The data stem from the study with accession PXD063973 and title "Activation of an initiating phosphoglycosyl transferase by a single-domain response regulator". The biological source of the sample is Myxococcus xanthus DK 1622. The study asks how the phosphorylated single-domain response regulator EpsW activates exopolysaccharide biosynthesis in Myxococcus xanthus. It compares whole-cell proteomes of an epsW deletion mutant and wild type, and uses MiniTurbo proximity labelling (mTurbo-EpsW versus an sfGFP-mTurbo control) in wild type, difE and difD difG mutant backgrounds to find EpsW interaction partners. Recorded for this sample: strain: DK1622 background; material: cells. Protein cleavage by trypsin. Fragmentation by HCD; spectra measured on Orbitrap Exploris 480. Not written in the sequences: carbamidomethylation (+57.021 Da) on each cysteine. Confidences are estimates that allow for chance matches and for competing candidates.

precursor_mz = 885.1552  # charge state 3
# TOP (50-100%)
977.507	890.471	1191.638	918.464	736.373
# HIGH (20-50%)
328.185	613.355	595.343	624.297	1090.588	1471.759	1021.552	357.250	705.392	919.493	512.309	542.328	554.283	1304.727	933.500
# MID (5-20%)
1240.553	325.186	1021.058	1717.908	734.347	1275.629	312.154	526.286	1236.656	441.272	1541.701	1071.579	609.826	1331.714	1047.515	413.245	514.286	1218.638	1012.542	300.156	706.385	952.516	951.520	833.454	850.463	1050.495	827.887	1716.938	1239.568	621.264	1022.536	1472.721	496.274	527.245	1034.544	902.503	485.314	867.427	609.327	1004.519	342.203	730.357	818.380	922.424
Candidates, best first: {"VEVLATPINPSDILTLSGQYGQLPK": "very high, 99%"}
Formula: C120H197N29O38
Monoisotopic mass: 2652.4374 Da
Matched intensity: 58%
Cleavages seen: 16 of 24
Source protein: enoyl-[acyl-carrier-protein] reductase (MXAN_0845, Q1DE16)
Protein's organism: Myxococcus xanthus
Order taken from the database: V1-V3, P7-N9, P10-D12, L23-K25
Fragment matches:
* 325.186 = int PIN
* 328.185 = b3
* 342.203 = int EVL
* 357.250 = y3
* 441.272 = b4
* 485.314 = y4
* 512.309 = b5
* 526.286 = int PSDIL
* 542.328 = y5
* 595.343 = b6-H2O
* 613.355 = b6
* 624.297 = int PINPSD
* 705.392 = y6
* 833.454 = y7
* 850.463 = y16-NH3^2
* 890.471 = y8
* 977.507 = y9
* 1012.542 = y19-NH3^2
* 1021.058 = y19^2
* 1021.552 = y19^2 isotope
* 1071.579 = y20^2
* 1090.588 = y10
* 1191.638 = y11
* 1218.638 = b12-H2O
* 1236.656 = b12
* 1304.727 = y12
* 1331.714 = b13-H2O
* 1716.938 = y16